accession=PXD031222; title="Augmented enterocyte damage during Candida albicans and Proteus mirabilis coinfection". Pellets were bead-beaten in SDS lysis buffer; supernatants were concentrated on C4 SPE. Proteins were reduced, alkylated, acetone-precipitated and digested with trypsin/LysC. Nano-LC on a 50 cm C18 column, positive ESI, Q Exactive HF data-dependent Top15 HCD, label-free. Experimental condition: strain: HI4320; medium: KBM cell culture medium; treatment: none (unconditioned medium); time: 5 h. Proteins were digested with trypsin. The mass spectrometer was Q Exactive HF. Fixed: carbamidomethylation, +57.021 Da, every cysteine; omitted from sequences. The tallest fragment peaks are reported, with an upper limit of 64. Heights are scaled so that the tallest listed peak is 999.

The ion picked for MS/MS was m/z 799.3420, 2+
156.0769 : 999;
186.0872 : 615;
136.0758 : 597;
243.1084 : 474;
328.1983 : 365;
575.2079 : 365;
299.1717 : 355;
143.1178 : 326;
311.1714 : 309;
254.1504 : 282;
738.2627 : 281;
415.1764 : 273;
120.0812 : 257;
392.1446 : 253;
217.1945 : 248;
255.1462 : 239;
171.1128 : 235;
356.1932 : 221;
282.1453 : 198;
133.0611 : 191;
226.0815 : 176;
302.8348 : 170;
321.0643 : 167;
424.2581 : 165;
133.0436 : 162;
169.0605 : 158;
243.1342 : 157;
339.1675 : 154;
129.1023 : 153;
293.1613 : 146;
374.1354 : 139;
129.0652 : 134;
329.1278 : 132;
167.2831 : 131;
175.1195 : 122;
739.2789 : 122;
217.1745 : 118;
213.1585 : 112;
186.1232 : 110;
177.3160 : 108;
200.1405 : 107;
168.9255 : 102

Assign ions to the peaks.
120.0812: imm. F; 133.0436: imm. C(cam); 136.0758: imm. Y; 143.1178: a(2); 156.0769: y(1); 171.1128: b(2); 186.0872: internal GQ; 243.1084: internal GQG; 243.1342: internal IE; 255.1462: y(2); 282.1453: b(3)-NH3; 299.1717: b(3); 328.1983: a(4); 339.1675: b(4)-NH3; 356.1932: b(4); 374.1354: internal EFD-H2O; 392.1446: internal EFD; 415.1764: y(3); 575.2079: y(4)

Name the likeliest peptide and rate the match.
1) IGQGIEFDYCCVH | 99%

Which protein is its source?
Carbamoyl phosphate synthase large chain (carB, B4F2U1, Proteus mirabilis), residues 572 to 584.